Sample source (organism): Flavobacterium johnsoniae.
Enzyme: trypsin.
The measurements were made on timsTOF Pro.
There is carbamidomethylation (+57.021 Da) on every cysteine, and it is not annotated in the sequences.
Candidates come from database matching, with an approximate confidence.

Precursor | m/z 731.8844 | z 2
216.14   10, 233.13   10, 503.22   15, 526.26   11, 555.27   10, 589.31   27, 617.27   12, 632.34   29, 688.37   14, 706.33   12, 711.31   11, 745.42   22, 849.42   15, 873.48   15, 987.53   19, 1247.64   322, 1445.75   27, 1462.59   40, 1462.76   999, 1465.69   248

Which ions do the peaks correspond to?
632.34 y5; 745.42 y6; 873.48 y7; 987.53 y8; 1247.64 y10; 688.37 y11++; 216.14 b2; 1462.76 precursor

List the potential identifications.
SKPYNQISEQLR (99%)

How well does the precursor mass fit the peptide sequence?
The error is -2.3 ppm relative to the theoretical m/z of 731.8861.

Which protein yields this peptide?
Type 2A encapsulin shell protein SrpI-like domain-containing protein (BKM63_22530, A0A1J7BM09), residues 108 to 119 (not unique: other genes encoding it, 1).

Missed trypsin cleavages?
Zero missed sites.